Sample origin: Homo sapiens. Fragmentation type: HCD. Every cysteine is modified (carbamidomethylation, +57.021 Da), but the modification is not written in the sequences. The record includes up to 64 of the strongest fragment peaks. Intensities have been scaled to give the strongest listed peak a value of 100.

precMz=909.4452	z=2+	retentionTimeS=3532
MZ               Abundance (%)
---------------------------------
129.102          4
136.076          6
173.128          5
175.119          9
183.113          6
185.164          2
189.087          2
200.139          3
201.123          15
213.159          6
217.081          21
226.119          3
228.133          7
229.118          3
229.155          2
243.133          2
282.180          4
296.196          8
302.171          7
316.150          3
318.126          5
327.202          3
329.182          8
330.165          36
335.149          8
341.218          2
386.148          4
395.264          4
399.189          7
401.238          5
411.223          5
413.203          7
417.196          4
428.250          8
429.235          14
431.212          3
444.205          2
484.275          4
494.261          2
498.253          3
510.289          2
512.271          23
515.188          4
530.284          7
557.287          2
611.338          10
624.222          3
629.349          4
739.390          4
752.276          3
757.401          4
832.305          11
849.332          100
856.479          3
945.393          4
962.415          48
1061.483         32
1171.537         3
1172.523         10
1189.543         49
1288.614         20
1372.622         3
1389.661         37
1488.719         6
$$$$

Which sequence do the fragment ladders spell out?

Precursor: m/z 909.4452; charge: 2+; neutral mass: 1816.876 Da.

y ions: C-terminus first, starting mass water plus a proton (19.018):
y1 175.119: +156.101 = R
y2 335.149: +160.030 = C(+57.02)
y4 624.222: +289.073 = possibly C(+57.02) + E
y5 752.276: +128.054 = Q
y6 849.332: +97.056 = P
y7 962.415: +113.083 = L/I
y8 1061.483: +99.068 = V
y9 1189.543: +128.060 = Q
y10 1288.614: +99.071 = V
y11 1389.661: +101.047 = T
y12 1488.719: +99.058 = V
Delta (MH+ - last y): 329.16 = a gap, not read here

b ions in order from the N-terminus, measured from a proton (1.007):
b2 217.081: +216.074 = possibly D + T, or E + S
b3 330.165: +113.084 = L/I
b4 429.235: +99.070 = V
b5 530.284: +101.049 = T
b6 629.349: +99.065 = V
b7 757.401: +128.052 = Q
b8 856.479: +99.078 = V

What the steps support is <gap 216.074>LVTVQVLPQ<gap 289.073>CR; they leave the rest open. L = Leu or Ile.

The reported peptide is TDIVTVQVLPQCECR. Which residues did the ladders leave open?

216.074: TD, 216.075 by calculation
289.073: C(cam)E, 289.073 by calculation
Peptide mass: 1816.881 Da (calculated).

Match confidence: high
Interpreted peaks: 173.128 -> internal VT-CO, 175.119 -> y1, 183.113 -> internal VT-H2O, 185.164 -> internal IV-CO, 189.087 -> a2, 200.139 -> internal VQ-CO, 201.123 -> internal VT, 213.159 -> internal IV, 217.081 -> b2, 226.119 -> internal PQ, 228.133 -> internal VQ, 229.118 -> internal DI, 302.171 -> a3, 318.126 -> y2-NH3, 327.202 -> internal VQV, 329.182 -> internal TVQ, 330.165 -> b3, 335.149 -> y2, 341.218 -> internal QVL, 386.148 -> internal PQC, 401.238 -> a4, 411.223 -> b4-H2O, 428.250 -> internal VTVQ, 429.235 -> b4, 512.271 -> b5-H2O, 515.188 -> internal PQCE, 530.284 -> b5, 611.338 -> b6-H2O, 624.222 -> y4, 629.349 -> b6, 739.390 -> b7-H2O, 752.276 -> y5, 757.401 -> b7, 832.305 -> y6-NH3, 849.332 -> y6, 856.479 -> b8, 945.393 -> y7-NH3, 962.415 -> y7, 1061.483 -> y8, 1171.537 -> y9-H2O, 1172.523 -> y9-NH3, 1189.543 -> y9, 1288.614 -> y10, 1372.622 -> y11-NH3, 1389.661 -> y11, 1488.719 -> y12